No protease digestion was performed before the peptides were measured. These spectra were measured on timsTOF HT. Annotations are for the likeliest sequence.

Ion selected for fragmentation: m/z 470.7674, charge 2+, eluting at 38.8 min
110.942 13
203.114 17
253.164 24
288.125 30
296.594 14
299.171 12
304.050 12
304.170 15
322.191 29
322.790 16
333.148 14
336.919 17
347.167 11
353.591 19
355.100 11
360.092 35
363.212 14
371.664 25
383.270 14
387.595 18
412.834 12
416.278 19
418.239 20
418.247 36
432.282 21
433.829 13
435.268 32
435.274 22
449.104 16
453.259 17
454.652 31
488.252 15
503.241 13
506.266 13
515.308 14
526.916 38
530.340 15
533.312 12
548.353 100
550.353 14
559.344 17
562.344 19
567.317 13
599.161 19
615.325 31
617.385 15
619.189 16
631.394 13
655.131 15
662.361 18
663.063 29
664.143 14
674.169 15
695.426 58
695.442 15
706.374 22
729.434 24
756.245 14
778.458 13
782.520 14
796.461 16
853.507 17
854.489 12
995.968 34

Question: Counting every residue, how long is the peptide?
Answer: Number of residues: 8.

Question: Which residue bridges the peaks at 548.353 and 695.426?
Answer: The interval measures 147.073 and matches phenylalanine (F), residue mass 147.068.

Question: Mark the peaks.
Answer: y2+ (322.191) | y3+ (435.274) | y4+ (548.353) | y5+ (695.426) | y6+ (796.461) | y7+ (853.507) | b5+ (506.266) | y3-NH3+ (418.247) | y6-H2O+ (778.458) | b5-H2O+ (488.252)

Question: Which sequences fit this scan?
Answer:
1. SGTFLLRF (0.99)

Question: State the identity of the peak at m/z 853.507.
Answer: The peak at m/z 853.507 belongs to y7+, i.e. the last 7 residues (GTFLLRF), charge 1+.